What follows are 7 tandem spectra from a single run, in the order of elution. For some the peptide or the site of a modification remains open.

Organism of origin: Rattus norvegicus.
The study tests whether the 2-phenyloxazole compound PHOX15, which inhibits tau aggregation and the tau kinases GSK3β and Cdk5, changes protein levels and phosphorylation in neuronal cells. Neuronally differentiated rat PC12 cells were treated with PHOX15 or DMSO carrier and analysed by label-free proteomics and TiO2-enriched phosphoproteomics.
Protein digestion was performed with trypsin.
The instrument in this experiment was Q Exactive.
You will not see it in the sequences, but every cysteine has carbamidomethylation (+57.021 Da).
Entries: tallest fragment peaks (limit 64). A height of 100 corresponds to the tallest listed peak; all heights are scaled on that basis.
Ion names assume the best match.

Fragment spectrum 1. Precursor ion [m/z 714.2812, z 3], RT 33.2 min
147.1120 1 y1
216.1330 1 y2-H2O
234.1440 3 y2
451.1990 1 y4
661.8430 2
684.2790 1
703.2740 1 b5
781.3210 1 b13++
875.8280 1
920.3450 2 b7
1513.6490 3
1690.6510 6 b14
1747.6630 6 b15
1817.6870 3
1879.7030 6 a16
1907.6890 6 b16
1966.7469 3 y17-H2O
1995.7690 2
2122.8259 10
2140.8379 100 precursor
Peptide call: RQCEEGCPDRESGEGCSK - 90%
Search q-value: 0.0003 | From protein: 17S U2 SnRNP complex component HTATSF1 (Htatsf1, A6KSQ2)

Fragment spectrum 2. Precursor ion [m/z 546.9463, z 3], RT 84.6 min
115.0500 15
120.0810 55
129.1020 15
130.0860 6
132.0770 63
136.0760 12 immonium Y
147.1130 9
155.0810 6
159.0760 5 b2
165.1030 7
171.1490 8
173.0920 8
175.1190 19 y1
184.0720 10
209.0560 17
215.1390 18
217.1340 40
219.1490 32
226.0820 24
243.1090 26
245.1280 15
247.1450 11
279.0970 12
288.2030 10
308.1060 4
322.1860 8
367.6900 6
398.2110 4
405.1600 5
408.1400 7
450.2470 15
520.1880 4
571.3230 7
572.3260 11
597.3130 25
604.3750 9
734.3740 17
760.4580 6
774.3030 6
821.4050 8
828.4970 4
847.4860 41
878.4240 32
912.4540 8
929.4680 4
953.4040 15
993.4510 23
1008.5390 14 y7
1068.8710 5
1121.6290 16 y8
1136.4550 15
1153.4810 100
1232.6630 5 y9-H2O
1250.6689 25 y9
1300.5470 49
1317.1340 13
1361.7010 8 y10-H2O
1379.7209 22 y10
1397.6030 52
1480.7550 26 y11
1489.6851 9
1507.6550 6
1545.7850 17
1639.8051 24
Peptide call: GTTEEICQIYLRR - 90%
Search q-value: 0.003
Further peaks fit a co-eluting peptide: NQPFCDGSHFFQR, 3+, precursor 547.24. Ions: b2 243.11, y3 450.25, y4 597.31, y5 734.37, y6 821.41, y7 878.42, y8 993.45, y9 1153.48, y10 1300.55, y11 1397.60

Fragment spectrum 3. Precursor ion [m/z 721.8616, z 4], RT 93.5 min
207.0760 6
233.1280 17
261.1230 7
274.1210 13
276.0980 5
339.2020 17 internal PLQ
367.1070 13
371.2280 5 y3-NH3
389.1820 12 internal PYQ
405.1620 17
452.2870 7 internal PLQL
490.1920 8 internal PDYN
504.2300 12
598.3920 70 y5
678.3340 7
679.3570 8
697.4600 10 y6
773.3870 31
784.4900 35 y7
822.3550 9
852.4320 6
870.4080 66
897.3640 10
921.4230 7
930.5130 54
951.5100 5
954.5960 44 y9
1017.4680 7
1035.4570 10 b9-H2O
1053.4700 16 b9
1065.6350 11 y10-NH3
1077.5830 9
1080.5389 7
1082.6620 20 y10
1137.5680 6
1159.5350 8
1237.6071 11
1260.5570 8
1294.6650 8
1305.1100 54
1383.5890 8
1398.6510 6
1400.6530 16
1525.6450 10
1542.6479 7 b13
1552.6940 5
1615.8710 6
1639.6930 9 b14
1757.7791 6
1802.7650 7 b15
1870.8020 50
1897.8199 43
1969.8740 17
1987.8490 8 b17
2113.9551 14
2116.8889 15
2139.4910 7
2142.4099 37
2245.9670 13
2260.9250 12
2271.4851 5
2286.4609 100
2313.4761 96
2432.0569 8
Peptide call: QQAHREESSPDYNPYQGISVPLQLK - 90%
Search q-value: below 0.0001 | From protein: Secretogranin-2 (Scg2, P10362)
Further peaks fit a co-eluting peptide: GKTPVDSNDLGPLPPGWEER, 3+, precursor 722.03. Ions: y7 870.41, y9 1080.54, y10 1137.57, b13 1294.67

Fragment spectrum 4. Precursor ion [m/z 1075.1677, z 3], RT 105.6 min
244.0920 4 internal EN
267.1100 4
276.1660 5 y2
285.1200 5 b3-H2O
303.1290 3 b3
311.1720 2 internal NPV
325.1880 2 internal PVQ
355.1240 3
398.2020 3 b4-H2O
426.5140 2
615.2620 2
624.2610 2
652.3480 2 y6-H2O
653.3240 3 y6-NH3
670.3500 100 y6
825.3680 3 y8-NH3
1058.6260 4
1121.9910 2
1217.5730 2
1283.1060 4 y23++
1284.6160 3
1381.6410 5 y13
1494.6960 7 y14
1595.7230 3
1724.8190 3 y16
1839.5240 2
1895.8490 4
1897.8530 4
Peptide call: NTSLENPVQDQSWMVLSHSEVGDPPAETR - 90%
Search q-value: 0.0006 | From protein: Protein prune homolog 2 (rCG_47433, A6I0J1)

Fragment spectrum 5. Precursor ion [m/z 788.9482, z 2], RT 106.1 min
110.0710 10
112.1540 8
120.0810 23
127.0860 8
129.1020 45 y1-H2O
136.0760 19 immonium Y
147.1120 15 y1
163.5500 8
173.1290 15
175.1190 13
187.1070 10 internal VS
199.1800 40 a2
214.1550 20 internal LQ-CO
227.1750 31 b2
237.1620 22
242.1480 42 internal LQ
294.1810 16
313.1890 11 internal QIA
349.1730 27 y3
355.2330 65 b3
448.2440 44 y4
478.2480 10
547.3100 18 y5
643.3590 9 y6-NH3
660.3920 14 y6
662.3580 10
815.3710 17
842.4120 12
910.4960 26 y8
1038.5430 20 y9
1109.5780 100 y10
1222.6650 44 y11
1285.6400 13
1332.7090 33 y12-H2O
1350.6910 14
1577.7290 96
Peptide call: ILQIAQSYLVVSDK - 99%
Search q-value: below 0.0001

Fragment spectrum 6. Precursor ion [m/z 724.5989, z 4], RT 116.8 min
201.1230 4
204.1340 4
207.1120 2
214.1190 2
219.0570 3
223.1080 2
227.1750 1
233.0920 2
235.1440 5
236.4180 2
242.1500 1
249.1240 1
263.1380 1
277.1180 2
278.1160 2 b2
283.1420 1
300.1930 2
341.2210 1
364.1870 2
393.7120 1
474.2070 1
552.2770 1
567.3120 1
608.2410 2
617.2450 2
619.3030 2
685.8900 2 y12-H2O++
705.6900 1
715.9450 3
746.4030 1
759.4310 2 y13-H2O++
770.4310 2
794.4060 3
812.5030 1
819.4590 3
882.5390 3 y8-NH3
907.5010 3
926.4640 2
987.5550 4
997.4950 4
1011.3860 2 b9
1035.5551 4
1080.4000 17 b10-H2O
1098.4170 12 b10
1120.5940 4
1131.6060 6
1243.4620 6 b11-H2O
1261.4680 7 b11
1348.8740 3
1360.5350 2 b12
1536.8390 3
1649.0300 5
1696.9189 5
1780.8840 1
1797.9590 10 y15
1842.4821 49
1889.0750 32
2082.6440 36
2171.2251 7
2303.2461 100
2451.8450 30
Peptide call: YNYHSDSSGSYVFECTVATVLALRR - 60%

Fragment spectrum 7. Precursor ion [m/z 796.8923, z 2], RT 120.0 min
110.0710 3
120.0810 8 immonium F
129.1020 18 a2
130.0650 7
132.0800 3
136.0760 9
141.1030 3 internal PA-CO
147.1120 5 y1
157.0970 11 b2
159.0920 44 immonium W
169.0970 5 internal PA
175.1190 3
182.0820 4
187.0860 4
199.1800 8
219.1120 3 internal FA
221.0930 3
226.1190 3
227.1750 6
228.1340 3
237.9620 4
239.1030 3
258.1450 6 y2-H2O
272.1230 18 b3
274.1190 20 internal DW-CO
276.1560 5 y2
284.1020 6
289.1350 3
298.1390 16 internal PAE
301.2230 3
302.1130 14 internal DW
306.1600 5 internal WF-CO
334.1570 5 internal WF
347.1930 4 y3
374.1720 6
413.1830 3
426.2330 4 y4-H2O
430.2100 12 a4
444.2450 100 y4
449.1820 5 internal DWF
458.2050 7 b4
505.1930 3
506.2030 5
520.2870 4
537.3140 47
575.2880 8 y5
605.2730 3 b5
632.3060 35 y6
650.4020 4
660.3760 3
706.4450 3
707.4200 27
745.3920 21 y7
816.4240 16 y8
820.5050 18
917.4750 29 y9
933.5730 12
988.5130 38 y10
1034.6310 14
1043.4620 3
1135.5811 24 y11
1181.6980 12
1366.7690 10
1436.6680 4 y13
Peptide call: GVDWFATAIGMPAEK - 99%
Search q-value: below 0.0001
Further peaks fit a co-eluting peptide: LLGQFTLIGIPPAPR, 2+, precursor 796.98. Ions: y1 175.12, b2 227.18, y5 537.31, y6 650.40, b6 660.38, y7 707.42, y8 820.51, y10 1034.63, y11 1181.70